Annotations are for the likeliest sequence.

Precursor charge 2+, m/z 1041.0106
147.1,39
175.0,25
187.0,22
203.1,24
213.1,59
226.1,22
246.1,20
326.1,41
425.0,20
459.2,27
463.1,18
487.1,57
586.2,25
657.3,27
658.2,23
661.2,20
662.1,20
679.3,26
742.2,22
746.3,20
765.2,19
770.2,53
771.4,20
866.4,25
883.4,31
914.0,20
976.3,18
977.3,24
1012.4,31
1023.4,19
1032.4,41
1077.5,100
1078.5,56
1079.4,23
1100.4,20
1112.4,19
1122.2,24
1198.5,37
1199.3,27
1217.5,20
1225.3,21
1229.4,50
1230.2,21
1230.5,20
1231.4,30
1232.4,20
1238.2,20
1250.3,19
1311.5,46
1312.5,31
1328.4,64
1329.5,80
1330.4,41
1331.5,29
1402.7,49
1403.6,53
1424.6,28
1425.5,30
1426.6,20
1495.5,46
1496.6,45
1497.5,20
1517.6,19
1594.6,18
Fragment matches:
175.0  y1 +R
246.1  y2 +A
1012.4  y8
1198.5  y10 +SV
1311.5  y11 +L
1424.6  y12 +L
1495.5  y13 +A
1594.6  y14 +V
866.4  y15^2+ +H
487.1  b4
586.2  b5 +V
657.3  b6 +A
770.2  b7 +L
883.4  b8 +L
459.2  a4 or y4-17
771.4  b7 isotope
1199.3  y10 isotope
1312.5  y11 isotope
1425.5  y12 isotope
1496.6  y13 isotope
Hits:
#1 FSDHVALLSVFQAW[Trp->Kynurenin]DDAR (70%)
Neutral mass: 2080.007 Da

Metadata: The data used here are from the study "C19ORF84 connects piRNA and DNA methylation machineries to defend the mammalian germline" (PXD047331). The sample derives from Mus musculus. Protease used: trypsin. The fragmentation method was HCD, and the measurements were made on Orbitrap Fusion Lumos. Fragment tolerance: 0.5 m/z.